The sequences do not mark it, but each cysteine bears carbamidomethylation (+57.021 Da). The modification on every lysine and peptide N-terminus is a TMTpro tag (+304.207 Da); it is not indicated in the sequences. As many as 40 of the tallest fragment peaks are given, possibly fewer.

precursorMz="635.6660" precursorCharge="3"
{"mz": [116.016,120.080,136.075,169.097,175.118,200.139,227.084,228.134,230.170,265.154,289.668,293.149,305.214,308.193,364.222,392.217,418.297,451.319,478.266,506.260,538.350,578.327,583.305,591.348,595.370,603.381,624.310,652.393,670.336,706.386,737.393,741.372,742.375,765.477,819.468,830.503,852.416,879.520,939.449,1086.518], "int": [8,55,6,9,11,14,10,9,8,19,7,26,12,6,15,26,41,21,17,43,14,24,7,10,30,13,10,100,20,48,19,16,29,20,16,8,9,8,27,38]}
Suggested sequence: LCQIFSDLNATYR, probability 99%
Modifications: only the fixed ones
Mass error: -1.3 ppm
Bonds covered: 9 of 12
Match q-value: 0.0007
Neutral mass: 1903.976 Da
Fragment annotation:
120.080 → imm. F
706.386 → b3
418.297 → b1
1086.518 → y9
939.449 → y8
578.327 → b2
737.393 → y6
819.468 → b4
305.214 → intact tag
175.118 → y1
624.310 → y5
852.416 → y7
136.075 → imm. Y

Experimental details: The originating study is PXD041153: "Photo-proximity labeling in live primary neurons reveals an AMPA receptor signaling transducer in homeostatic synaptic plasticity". The sample derives from Rattus norvegicus. Sample details: material: primary neurons. Peptides were produced with trypsin as the protease. The spectra were recorded on Orbitrap Exploris 480. Where isotope peaks gave a fragment's charge, it was converted to its singly charged m/z.